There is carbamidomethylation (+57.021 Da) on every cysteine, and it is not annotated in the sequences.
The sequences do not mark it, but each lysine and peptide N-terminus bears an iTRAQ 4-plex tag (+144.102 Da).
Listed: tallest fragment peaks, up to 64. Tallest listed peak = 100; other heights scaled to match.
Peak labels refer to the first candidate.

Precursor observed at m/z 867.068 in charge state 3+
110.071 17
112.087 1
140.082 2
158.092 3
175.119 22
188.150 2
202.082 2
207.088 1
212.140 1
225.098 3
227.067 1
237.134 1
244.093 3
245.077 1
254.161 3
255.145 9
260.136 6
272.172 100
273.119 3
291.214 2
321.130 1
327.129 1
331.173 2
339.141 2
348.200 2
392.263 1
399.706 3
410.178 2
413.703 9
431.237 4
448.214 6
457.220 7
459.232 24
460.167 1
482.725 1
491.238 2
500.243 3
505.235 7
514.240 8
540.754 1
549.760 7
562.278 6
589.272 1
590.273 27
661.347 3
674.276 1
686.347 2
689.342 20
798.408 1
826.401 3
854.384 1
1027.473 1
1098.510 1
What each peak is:
175.119 y1
272.172 y2
686.347 y6
260.136 b1
331.173 b2
459.232 b3
590.273 b4
689.342 b5
826.401 b6
413.703 b6^2
457.220 b7^2
1027.473 b8
514.240 b8^2
1098.510 b9
549.760 b9^2
158.092 y1-NH3
254.161 y2-H2O
255.145 y2-NH3
448.214 b7-H2O^2
505.235 b8-H2O^2
540.754 b9-H2O^2
431.237 a3
562.278 a4
661.347 a5
798.408 a6
202.082 int(SN)
207.088 int(HS-H2O)
225.098 int(HS)
227.067 int(ED-H2O)
237.134 int(VH)
244.093 int(NE)
245.077 int(ED)
273.119 int(SNA)
321.130 int(HSN-H2O)
339.141 int(HSN)
410.178 int(HSNA)
460.167 int(NEDT)
110.071 H immonium
112.087 R-NH3 immonium
Interpretation: DAQMVHSNALNEDTQDELGDPR
Match probability: 0.99
Alternatives: nothing close
Chemical formula: C102[13C]3H167N32[15N]O42S | Explained intensity: 93% | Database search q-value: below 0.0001 | From protein: Alpha-2-macroglobulin receptor-associated protein (Lrpap1, P55302) | Location: 132-153 | Neutral mass: 2598.182 Da

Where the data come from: The sample was taken from Mus musculus. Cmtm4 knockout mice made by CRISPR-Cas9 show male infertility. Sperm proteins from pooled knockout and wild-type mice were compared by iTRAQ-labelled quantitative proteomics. Recorded for this sample: material: sperm; itraq mix: Cmtm4 knockout and wild type. The peptides come from proteins digested with trypsin. These spectra were measured on Q Exactive.